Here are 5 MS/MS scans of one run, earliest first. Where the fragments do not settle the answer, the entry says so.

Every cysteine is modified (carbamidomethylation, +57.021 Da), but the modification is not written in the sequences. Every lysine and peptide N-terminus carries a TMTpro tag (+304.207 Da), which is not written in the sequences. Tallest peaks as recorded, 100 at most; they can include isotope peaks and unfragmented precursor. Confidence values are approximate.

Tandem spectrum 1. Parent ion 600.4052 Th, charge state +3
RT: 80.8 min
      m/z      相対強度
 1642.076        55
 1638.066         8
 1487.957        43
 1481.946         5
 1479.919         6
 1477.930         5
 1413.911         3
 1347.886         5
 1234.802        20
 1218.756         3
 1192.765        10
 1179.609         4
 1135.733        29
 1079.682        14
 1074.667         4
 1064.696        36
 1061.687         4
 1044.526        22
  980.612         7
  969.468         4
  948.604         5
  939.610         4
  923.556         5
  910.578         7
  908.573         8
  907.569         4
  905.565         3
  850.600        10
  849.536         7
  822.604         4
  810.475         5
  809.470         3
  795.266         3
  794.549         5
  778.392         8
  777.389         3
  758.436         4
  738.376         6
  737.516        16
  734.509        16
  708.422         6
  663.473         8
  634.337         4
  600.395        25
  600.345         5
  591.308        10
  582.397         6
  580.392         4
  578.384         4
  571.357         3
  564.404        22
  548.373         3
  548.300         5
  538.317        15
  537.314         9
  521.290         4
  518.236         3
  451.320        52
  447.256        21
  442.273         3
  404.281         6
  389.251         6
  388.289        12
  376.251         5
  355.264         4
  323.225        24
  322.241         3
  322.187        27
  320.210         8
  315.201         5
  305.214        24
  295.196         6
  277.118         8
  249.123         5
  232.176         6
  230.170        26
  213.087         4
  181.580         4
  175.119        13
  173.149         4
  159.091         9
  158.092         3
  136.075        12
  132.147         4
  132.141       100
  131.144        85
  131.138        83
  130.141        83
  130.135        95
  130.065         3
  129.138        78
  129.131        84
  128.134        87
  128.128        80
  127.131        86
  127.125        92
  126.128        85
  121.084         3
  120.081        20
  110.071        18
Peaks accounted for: 126.128: reporter | 127.125: reporter | 127.131: reporter | 128.128: reporter | 128.134: reporter | 129.131: reporter | 129.138: reporter | 130.135: reporter | 130.141: reporter | 131.138: reporter | 131.144: reporter | 132.141: reporter | 132.147: reporter | 305.214: tag ion | 451.320: y1 | 564.404: y2 | 663.473: y3 | 734.509: y4 | 737.516: b1 | 822.604: a2 | 849.536: y5 | 850.600: b2 | 948.604: y6 | 1061.687: y7 | 1064.696: b4 | 1135.733: b5 | 1234.802: b6 | 1347.886: b7
Ranked matches:
1) KIVDAVIK at M+1, probability 0.99

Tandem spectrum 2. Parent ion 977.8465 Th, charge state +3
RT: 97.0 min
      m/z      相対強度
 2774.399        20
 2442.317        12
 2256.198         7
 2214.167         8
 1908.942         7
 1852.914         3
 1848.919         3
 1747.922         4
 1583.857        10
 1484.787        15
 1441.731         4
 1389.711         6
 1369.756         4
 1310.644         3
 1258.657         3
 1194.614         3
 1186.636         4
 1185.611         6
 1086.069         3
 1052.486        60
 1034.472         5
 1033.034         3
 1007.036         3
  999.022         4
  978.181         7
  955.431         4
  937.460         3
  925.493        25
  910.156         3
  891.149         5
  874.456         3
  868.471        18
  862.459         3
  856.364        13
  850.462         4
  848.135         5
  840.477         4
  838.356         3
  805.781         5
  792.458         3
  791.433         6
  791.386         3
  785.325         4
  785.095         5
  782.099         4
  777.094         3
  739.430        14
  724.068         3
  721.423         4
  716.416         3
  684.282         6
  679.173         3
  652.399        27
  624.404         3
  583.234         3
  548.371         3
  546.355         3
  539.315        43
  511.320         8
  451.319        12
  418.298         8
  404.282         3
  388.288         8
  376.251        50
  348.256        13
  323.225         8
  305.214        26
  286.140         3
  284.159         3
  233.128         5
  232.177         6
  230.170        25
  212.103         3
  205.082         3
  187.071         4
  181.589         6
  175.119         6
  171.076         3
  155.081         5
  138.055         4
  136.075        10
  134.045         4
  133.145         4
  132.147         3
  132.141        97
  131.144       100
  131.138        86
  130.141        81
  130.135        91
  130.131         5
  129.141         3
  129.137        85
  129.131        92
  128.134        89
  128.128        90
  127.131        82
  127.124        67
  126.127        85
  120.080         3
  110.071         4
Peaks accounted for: 126.127: reporter | 127.124: reporter | 127.131: reporter | 128.128: reporter | 128.134: reporter | 129.131: reporter | 129.137: reporter | 129.141: reporter | 130.131: reporter | 130.135: reporter | 130.141: reporter | 131.138: reporter | 131.144: reporter | 132.141: reporter | 132.147: reporter | 133.145: reporter | 136.075: immonium Y | 155.081: int GP | 187.071: y2-18 | 205.082: y2 | 305.214: tag ion | 348.256: a1 | 376.251: b1 | 511.320: a2 | 539.315: b2 | 583.234: y6 | 624.404: a3 | 652.399: b3 | 684.282: y7 | 721.423: b4-18 | 739.430: b4 | 785.325: y8 | 838.356: y9-18 | 840.477: a5 | 850.462: b5-18 | 856.364: y9 | 868.471: b5 | 925.493: b6 | 955.431: y10 | 1034.472: y11-18 | 1052.486: y11 | 1185.611: b8 | 1484.787: y12 | 1583.857: y13
Ranked matches:
1) AYLSEGPYYVKPVATTAVEGAD plus a sodium ion in place of a proton (+21.982 Da), site not determined, probability 0.90

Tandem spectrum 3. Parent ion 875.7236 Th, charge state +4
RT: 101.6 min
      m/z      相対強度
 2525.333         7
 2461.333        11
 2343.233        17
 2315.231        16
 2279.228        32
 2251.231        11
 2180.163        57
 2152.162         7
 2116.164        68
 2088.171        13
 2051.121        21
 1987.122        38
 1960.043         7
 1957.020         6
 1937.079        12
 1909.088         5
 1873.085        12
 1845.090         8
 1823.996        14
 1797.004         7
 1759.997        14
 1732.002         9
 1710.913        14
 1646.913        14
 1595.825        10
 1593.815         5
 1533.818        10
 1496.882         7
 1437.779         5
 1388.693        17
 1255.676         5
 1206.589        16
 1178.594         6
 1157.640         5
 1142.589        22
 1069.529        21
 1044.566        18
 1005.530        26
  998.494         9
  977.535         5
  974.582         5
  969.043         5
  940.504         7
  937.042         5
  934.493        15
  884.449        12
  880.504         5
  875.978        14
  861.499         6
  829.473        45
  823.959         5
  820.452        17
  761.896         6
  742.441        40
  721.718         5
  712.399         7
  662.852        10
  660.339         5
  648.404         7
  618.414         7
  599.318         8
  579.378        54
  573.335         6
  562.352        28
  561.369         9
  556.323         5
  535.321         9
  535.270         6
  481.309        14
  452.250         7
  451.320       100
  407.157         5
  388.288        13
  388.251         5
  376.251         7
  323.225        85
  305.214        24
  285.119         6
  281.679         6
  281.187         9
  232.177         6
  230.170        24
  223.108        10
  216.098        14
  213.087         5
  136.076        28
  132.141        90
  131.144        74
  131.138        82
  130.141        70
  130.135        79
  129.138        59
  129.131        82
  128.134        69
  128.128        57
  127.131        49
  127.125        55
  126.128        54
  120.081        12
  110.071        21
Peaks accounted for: 110.071: immonium H | 120.081: immonium F | 126.128: reporter | 127.125: reporter | 127.131: reporter | 128.128: reporter | 128.134: reporter | 129.131: reporter | 129.138: reporter | 130.135: reporter | 130.141: reporter | 131.138: reporter | 131.144: reporter | 132.141: reporter | 136.076: immonium Y | 305.214: tag ion | 452.250: b1 | 535.321: b2-64 | 599.318: b2 | 648.404: b3-64 | 660.339: b9^2+ | 712.399: b3 | 820.452: b5-64 | 884.449: b5 | 934.493: b6-64 | 998.494: b6 | 1005.530: b7-64 | 1069.529: b7 | 1142.589: b8-64 | 1178.594: a8 | 1206.589: b8 | 1255.676: b9-64 | 1388.693: b10-18 | 2180.163: y15
Ranked matches:
1) M[+15.9949]FLGDNAHLSIINEYLSQSYQKFR at M+1, probability 0.70
2) anything else, probability 0.30

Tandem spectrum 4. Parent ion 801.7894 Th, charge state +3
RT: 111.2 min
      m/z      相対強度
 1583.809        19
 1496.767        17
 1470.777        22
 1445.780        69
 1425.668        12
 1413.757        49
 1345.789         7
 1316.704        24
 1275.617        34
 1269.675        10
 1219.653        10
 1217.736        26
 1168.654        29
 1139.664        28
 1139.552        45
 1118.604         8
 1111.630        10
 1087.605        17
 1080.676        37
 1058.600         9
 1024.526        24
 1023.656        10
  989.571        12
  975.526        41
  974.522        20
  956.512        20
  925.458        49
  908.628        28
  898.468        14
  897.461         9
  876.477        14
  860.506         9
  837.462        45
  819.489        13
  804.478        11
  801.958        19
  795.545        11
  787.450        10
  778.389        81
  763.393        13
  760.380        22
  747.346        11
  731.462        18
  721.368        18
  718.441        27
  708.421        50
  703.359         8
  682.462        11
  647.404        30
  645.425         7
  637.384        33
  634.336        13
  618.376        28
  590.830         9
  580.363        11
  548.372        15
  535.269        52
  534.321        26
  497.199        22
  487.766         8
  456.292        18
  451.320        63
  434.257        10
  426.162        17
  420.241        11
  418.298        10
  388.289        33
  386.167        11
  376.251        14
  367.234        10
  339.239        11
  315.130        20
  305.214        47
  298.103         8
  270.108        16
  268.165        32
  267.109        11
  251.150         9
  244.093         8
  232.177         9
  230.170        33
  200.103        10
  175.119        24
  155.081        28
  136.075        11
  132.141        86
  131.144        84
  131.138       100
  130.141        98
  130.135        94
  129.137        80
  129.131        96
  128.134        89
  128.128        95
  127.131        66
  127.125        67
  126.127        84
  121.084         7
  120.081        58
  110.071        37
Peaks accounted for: 126.127: reporter | 127.125: reporter | 127.131: reporter | 128.128: reporter | 128.134: reporter | 129.131: reporter | 129.137: reporter | 130.135: reporter | 130.141: reporter | 131.138: reporter | 131.144: reporter | 132.141: reporter | 175.119: y1 | 305.214: tag ion | 376.251: b1 | 534.321: b3 | 647.404: b4 | 718.441: b5 | 763.393: y7 | 819.489: b6 | 876.477: y8 | 989.571: y9 | 1118.604: y10 | 1219.653: y11 | 1316.704: y12 | 1413.757: y13 | 1470.777: y14
Ranked matches:
1) ASALATIGPPTELITSEVTAR at M+1, probability 0.90

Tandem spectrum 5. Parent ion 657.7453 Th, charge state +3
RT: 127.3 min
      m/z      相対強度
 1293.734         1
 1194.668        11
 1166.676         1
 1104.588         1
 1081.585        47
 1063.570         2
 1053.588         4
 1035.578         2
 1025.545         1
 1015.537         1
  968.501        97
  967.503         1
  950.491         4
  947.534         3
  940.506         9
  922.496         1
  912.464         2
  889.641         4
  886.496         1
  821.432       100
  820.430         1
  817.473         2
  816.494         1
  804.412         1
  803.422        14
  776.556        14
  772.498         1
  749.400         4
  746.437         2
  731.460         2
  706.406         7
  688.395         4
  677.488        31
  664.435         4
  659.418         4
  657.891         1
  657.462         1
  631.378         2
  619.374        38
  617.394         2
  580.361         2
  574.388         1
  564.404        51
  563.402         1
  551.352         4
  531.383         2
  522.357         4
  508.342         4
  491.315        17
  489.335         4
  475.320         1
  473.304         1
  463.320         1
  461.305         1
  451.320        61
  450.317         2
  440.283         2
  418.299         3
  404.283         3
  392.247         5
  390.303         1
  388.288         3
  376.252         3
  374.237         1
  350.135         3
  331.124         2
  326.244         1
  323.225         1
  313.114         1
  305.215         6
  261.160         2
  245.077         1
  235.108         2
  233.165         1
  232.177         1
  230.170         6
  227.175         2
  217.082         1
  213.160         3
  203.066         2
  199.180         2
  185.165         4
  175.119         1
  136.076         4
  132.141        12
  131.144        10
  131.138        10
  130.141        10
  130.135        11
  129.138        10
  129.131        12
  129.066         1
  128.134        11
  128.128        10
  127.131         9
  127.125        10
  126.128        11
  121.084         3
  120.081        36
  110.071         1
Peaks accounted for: 120.081: immonium F | 121.084: immonium F 13C | 126.128: reporter | 127.125: reporter | 127.131: reporter | 128.128: reporter | 128.134: reporter | 129.131: reporter | 129.138: reporter | 130.135: reporter | 130.141: reporter | 131.138: reporter | 131.144: reporter | 132.141: reporter | 185.165: int LV-28 | 199.180: int LL-28 | 203.066: int SD | 213.160: int LV | 227.175: int LL | 233.165: int FL-28 | 261.160: int FL | 305.215: tag ion | 313.114: int QSD-18 | 326.244: int LLV | 331.124: int QSD | 350.135: int SDF | 392.247: b1 | 451.320: y1 | 463.320: a2 | 473.304: b2-18 | 491.315: b2 | 564.404: y2 | 619.374: b3 | 677.488: y3 | 688.395: b4-18 | 706.406: b4 | 731.460: y10-18^2+ | 776.556: y4 | 803.422: b5-18 | 804.412: b5-17 | 821.432: b5 | 889.641: y5 | 940.506: a6 | 950.491: b6-18 | 968.501: b6 | 1053.588: a7 | 1063.570: b7-18 | 1081.585: b7 | 1166.676: a8 | 1194.668: b8 | 1293.734: b9
Ranked matches:
1) SVQSDFLLVILK at M+1, probability 0.99

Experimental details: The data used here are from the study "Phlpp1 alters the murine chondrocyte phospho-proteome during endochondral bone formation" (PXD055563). Taxon: Mus musculus. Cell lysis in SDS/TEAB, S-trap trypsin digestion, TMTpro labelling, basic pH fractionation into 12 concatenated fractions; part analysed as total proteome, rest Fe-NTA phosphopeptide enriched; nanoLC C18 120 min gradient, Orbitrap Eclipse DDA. Sample conditions: material: chondrocytes; extract: total protein (unenriched); fraction: 07. Enzyme: trypsin.